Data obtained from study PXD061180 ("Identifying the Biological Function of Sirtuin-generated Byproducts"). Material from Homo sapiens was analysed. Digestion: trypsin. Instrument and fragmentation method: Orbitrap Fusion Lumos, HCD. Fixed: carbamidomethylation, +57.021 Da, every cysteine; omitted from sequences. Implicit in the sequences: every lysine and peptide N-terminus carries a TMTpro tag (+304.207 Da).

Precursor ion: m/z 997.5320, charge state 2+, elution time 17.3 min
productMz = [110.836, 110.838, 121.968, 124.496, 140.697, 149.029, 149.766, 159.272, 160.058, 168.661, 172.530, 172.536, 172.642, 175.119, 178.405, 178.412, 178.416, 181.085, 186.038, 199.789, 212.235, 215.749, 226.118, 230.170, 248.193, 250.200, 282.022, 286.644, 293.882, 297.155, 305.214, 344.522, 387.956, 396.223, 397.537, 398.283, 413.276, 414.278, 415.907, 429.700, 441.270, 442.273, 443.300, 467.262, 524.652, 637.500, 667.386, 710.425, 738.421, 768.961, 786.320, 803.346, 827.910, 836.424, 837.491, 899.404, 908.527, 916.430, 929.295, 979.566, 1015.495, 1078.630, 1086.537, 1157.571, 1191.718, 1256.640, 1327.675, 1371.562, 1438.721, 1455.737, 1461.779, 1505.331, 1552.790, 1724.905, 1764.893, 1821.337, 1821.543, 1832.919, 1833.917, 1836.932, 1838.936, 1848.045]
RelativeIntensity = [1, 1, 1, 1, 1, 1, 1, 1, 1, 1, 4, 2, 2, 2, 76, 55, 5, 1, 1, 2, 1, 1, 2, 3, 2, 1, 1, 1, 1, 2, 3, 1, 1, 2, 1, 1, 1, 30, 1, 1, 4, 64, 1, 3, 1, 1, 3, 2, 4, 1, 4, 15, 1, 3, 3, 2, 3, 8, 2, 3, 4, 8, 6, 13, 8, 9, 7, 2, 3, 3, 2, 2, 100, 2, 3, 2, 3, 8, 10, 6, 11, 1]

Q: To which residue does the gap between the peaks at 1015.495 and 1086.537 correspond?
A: The interval measures 71.042 and matches alanine (A), residue mass 71.037.

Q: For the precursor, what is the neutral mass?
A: 1993.049 Da = 2 × (m/z − 1.00728).

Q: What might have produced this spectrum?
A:
1. HPQAVAAVLPAGGCGER: 99%

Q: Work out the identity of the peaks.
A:
ion	m/z
y1 +R	175.119
y8	803.346
y9 +L	916.430
y10 +V	1015.495
y11 +A	1086.537
y12 +A	1157.571
y13 +V	1256.640
y14 +A	1327.675
y15 +Q	1455.737
y16 +P	1552.790
b1 +H	442.273
b3 +PQ	667.386
b4 +A	738.421
b5 +V	837.491
b6 +A	908.527
b7 +A	979.566
b8 +V	1078.630
b9 +L	1191.718
y8-NH3	786.320
y9-NH3	899.404
y15-NH3	1438.721
a1	414.278
a4	710.425
int PQ	226.118
int PQA	297.155
int PQAV	396.223
int PQAVA	467.262
whole tag	305.214

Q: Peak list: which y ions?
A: y1, y8, y9, y10, y11, y12, y13, y14, y15 and y16.

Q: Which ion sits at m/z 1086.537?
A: At m/z 1086.537: y11, corresponding to the last 11 residues (AVLPAGGCGER), charge 1+.

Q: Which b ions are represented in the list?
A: b1, b3, b4, b5, b6, b7, b8 and b9.

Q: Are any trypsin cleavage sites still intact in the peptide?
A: Missed sites: 0.